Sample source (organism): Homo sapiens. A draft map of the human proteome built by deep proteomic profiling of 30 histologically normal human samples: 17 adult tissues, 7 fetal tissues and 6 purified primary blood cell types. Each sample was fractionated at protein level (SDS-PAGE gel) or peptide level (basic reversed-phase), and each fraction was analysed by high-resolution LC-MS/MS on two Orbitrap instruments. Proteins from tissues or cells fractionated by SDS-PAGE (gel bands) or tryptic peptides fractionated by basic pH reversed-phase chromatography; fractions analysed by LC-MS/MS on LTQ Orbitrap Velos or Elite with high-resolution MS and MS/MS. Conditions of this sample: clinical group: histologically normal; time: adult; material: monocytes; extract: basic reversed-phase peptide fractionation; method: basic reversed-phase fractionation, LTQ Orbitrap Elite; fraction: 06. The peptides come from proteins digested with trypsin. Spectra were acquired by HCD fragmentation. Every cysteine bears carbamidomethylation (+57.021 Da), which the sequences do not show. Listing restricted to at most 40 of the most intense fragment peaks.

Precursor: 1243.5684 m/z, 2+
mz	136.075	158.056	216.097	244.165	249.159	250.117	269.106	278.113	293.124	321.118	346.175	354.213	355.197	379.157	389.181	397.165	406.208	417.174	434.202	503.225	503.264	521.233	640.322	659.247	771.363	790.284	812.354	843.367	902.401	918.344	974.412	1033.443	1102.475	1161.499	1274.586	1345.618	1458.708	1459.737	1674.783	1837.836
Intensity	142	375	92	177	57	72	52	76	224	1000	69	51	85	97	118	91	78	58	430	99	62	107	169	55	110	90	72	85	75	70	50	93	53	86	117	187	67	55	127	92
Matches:
#1 [Carbamyl]-NYISQYSEIAIQMMMHMQPK - 0.99
Modified residues: carbamylation on the N-terminus
Chemical formula: C107H168N28O32S4
Calculated mass: 2485.1262 Da
Precursor mass error: -1.6 ppm
Matched intensity: 84%
Backbone bonds with an ion: 16 of 19
Source protein: Prosaposin (PSAP, P07602)
Location: 243-262
Organism: Homo sapiens
Order not shown by the fragments: S7-E8, M17-Q18, P19-K20
Assignments:
b2 321.12
b3 434.20
b1 158.06
a2 293.12
y11 1345.62
y2 244.17
y5 640.32
imm. Y 136.08
y14 1674.78
y10 1274.59
y6 771.36
b4 521.23
b4-H2O 503.23
int SQY 379.16
y8 1033.44
int SQ 216.10
y15 1837.84
int HMQ 397.17
y9 1161.50
y3-NH3 355.20
a3 406.21
y7 902.40
b6 812.35
y12 1458.71
y4 503.26
b3-NH3 417.17
int MH 269.11
y3-H2O 354.21